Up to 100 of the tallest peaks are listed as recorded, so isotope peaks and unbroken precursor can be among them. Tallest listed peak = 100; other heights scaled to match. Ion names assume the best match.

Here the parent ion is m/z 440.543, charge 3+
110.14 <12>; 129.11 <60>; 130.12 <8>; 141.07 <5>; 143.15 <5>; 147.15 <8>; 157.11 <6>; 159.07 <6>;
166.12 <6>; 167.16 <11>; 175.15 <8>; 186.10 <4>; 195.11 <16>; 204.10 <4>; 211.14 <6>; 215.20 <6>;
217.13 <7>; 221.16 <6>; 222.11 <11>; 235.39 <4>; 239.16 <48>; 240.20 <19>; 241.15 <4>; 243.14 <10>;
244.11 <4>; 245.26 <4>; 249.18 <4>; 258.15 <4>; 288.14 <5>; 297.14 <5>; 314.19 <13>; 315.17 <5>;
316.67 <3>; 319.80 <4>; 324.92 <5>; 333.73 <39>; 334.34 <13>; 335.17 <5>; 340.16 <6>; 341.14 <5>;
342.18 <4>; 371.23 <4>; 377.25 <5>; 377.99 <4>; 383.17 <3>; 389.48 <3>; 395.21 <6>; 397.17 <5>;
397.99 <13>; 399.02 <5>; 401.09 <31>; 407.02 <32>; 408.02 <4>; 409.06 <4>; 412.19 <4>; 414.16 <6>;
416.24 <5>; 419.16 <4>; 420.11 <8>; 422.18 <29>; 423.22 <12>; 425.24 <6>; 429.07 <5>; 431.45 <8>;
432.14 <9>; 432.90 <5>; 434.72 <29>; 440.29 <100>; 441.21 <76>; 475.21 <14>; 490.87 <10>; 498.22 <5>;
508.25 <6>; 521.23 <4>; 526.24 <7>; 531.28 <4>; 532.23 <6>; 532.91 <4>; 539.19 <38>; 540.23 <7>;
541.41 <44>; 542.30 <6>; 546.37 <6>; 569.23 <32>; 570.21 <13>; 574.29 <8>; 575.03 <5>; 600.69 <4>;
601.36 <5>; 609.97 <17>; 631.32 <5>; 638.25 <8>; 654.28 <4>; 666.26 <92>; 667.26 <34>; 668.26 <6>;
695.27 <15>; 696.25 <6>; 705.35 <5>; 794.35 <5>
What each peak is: 666.26 (y5) | 239.16 (b2) | 541.41 (y9 2+) | 333.73 (y5 2+) | 667.26 (y5 isotope) | 407.02 (y10 3+) | 569.23 (y4) | 434.72 (p-H2O 3+) | 422.18 (y3) | 609.97 (y10 2+) | 570.21 (y4 isotope) | 397.99 (y6 2+) | 110.14 (imm(H)) | 490.87 (y8 2+) | 175.15 (y1) | 526.24 (b5) | 340.16 (b3) | 397.17 (b4) | 794.35 (y6) | 654.28 (b6)
Peptide: THTGEKPFSC(+57.02)R
Confidence: high
Elemental formula: C55H86N18O18S
Explained intensity: 38%
Cleavages seen: 9 of 10
From protein: Isoform 2 of Wilms tumor protein homolog (Wt1, P22561-2)
Residues: 387-397
Protein's organism: Mus musculus
Order not fixed by the main ion series: S9-C10

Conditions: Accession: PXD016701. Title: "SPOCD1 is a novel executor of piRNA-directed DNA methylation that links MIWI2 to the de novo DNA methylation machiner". Sample from Mus musculus. Sample details: material: foetal testis; time: embryonic day 16.5; genotype: wild type; treatment: benzonase; extract: anti-HA immunoprecipitation. The enzyme used for digestion was trypsin. Instrument: Orbitrap Fusion Lumos; fragmentation: HCD. Fragments were measured at unit resolution, so match them within 0.5 m/z.